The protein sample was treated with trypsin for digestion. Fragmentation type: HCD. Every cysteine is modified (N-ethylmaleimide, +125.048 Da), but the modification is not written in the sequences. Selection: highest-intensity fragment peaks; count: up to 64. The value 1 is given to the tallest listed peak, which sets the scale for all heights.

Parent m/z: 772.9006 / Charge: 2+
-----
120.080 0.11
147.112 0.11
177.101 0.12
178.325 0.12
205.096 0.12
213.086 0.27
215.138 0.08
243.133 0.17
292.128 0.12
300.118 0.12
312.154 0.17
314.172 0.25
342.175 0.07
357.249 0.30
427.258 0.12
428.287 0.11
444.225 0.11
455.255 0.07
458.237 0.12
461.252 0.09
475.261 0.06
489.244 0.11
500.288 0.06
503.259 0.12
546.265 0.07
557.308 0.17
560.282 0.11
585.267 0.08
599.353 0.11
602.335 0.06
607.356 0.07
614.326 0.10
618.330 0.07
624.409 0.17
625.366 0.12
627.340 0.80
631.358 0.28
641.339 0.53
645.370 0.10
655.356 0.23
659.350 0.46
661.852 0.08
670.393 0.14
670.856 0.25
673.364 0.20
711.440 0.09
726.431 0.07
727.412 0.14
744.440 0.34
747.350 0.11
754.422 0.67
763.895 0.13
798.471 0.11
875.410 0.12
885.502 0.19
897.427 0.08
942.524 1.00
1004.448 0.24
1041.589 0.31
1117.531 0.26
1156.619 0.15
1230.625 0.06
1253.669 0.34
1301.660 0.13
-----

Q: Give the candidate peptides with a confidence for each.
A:
* GFSPDVGSSSPVAPLK (prob. 99%)

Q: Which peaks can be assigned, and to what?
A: 120.080 [imm. F], 147.112 [y1], 177.101 [a2], 205.096 [b2], 213.086 [PD internal], 292.128 [b3], 300.118 [SPD internal], 312.154 [PDV internal], 357.249 [y3], 428.287 [y4], 585.267 [b6-H2O], 618.330 [y13-H2O++], 624.409 [y6], 627.340 [y13++], 661.852 [y14-H2O++], 670.856 [y14++], 711.440 [y7], 763.895 [prec-H2O++], 798.471 [y8], 885.502 [y9], 942.524 [y10], 1041.589 [y11], 1156.619 [y12], 1253.669 [y13]

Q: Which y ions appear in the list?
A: y1, y3, y4, y6, y7, y8, y9, y10, y11, y12, y13 and y14.

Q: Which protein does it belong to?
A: RHTO0S05e02388g1_1 (RHTO0S_05e02388g, A0A061B037, Rhodotorula toruloides), residues 1376 to 1391 (other genes whose proteins hold it: 1).